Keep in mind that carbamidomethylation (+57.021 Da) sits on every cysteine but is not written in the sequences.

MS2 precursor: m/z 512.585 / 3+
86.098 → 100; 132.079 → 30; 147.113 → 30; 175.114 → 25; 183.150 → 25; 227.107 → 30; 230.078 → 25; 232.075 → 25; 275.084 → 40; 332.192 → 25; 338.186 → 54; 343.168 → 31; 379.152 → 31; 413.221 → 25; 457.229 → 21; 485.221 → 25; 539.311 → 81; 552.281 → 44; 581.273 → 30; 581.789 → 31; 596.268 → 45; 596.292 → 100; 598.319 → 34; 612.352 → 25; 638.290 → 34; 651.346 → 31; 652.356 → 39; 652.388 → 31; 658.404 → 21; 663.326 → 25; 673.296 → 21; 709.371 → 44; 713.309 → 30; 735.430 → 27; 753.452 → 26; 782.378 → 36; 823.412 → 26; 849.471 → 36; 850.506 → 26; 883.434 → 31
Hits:
#1 NCPLIDNICAFAK, 99%
Modified residues: only the fixed ones | Elemental formula: C66H106N18O20S2 | Theoretical neutral mass: 1534.7272 Da | Cleavages seen: 6 of 12 | Neutral mass: 1534.733 Da | Order taken from the database: N1-C2, P3-L4, I5-D6, C9-A12
Fragment ions:
mz,ion
86.098,imm L/I
147.113,y(1)
275.084,b(2)
485.221,b(4)
581.273,b(5)-17
596.292,y(5)
709.371,y(6)
823.412,y(7)

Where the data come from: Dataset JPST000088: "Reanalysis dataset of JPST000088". Taxonomy: Homo sapiens. Peptides were generated by digestion with trypsin. Source instrument: TripleTOF 5600.